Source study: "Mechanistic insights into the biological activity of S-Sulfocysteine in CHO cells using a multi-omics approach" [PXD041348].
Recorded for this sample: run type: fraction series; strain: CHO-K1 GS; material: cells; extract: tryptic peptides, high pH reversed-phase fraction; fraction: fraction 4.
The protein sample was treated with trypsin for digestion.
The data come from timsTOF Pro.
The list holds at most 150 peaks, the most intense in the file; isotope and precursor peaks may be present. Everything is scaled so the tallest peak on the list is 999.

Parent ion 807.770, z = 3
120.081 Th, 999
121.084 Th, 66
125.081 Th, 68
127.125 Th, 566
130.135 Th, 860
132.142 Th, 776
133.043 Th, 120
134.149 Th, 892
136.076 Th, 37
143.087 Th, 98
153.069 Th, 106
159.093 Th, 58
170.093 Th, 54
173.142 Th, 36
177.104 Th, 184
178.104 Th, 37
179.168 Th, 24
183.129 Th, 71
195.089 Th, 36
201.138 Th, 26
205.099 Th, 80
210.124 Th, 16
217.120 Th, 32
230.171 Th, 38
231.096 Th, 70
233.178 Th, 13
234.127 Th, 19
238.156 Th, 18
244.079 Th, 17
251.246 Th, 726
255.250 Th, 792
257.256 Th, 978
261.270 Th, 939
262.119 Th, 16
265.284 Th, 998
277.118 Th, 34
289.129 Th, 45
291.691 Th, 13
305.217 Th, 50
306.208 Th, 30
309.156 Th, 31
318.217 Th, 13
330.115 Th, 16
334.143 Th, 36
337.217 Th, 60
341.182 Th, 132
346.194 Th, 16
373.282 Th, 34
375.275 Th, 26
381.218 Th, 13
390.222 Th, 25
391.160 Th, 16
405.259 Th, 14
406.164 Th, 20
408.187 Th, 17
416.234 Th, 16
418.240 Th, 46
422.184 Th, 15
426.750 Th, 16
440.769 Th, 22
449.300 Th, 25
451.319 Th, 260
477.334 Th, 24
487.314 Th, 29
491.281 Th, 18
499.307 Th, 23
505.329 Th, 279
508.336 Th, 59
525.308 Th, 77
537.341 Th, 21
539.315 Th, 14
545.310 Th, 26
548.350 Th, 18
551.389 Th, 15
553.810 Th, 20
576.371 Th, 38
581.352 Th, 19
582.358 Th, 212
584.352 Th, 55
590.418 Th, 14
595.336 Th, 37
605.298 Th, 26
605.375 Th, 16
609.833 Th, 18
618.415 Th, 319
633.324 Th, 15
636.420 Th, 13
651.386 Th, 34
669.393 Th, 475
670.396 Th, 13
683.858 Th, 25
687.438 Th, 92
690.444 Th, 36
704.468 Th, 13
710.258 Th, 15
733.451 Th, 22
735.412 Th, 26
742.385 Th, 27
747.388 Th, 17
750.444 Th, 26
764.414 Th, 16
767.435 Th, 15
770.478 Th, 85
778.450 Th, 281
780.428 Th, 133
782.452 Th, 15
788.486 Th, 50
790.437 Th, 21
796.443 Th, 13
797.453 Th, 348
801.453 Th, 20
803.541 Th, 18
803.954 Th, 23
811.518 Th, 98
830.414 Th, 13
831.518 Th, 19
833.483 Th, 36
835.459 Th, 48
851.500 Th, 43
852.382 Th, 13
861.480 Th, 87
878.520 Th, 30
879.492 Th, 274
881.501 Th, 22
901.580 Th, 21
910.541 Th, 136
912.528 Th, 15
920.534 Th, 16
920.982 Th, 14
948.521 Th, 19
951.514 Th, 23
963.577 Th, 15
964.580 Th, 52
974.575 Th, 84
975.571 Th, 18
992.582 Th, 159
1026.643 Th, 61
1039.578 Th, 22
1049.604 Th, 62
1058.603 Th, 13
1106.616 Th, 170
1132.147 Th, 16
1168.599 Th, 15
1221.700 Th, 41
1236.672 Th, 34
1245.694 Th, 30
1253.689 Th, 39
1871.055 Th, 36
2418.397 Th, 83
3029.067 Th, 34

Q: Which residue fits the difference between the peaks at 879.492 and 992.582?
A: The peaks are 113.090 apart, matching leucine or isoleucine (L/I) with residue mass 113.084.

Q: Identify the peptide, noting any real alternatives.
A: [TMTpro]-TVLC[Carbamidomethyl]TLGGFEELQSMK[TMTpro], probability 99%

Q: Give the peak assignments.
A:
120.081 → imm. F
134.149 → tag reporter
130.135 → tag reporter
132.142 → tag reporter
127.125 → tag reporter
669.393 → y3
797.453 → y4
618.415 → b3
778.450 → b4
505.329 → b2
879.492 → b5
451.319 → y1
582.358 → y2
1106.616 → b8
992.582 → b6
910.541 → y5
780.428 → y4-NH3
133.043 → imm. C(cam)
861.480 → b5-H2O
974.575 → b6-H2O
121.084 → imm. F+i
1049.604 → b7
964.580 → a6
305.217 → intact tag
851.500 → a5
1253.689 → b9
651.386 → y3-H2O
487.314 → b2-H2O
390.222 → y4-H2O(2+)
477.334 → a2
1039.578 → y6
406.164 → int. FEE
975.571 → b6-H2O+i
391.160 → int. GGFE
262.119 → int. GGF
1168.599 → y7
590.418 → a3
670.396 → y3+i

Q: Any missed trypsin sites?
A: No, none.

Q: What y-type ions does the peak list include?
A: y1, y2, y3, y4, y5, y6 and y7.

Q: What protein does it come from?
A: Striatin-interacting protein 1 (Strip1, A0A9J7J9C3), residues 305 to 320; number of other genes with the same peptide: 2.

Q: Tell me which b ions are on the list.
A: b2, b3, b4, b5, b6, b7, b8 and b9.